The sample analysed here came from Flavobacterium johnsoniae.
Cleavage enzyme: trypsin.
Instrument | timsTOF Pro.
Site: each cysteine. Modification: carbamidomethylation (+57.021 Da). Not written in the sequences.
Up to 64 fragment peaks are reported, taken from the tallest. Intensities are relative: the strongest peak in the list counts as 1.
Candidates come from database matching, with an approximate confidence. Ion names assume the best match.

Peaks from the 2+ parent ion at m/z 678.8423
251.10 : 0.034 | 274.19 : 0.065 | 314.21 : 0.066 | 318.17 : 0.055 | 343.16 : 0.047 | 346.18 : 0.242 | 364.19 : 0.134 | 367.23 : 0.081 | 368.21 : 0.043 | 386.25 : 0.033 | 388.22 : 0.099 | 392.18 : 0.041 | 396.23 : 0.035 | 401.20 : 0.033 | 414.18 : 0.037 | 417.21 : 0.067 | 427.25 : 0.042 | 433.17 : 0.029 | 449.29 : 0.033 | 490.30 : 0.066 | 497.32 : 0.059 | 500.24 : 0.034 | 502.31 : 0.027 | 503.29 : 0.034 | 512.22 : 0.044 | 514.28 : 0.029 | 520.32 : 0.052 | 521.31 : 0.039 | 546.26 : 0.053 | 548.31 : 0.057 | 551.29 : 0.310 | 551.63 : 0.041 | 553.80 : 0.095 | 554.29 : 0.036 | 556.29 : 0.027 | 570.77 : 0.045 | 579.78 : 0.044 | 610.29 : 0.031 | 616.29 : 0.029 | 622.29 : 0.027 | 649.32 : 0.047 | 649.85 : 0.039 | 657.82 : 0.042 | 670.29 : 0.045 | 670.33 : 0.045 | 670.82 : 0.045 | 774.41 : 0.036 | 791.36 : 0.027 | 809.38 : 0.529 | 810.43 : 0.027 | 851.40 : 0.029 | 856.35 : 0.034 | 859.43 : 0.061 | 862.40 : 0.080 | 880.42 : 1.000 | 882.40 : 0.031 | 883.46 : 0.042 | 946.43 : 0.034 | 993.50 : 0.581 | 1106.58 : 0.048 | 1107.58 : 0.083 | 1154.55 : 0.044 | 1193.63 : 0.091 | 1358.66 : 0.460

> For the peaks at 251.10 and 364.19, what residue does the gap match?
Delta = 113.09; match: leucine or isoleucine (L/I) (residue mass 113.08).

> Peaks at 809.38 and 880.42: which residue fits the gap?
Gap 71.04: alanine (A), residue mass 71.04.

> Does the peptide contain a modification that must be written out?
No.

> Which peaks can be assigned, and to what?
274.19 [y2]; 388.22 [y3]; 551.29 [y4]; 809.38 [y6]; 880.42 [y7]; 993.50 [y8]; 1106.58 [y9]; 553.80 [y9^2]; 1193.63 [y10]; 251.10 [b2]; 364.19 [b3]; 548.31 [b5]; 791.36 [y6-18]; 862.40 [y7-18]; 346.18 [b3-18]; 670.33 [precursor-17^2]; 314.21 [SIL internal]

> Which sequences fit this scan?
YSILAEEYNVR [0.99]

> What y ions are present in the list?
y2, y3, y4, y6, y7, y8, y9 and y10.

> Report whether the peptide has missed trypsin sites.
None.

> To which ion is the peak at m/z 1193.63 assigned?
The m/z 1193.63 peak is y10, meaning the last 10 residues (SILAEEYNVR), charge 1+.

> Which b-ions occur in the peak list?
b2, b3 and b5.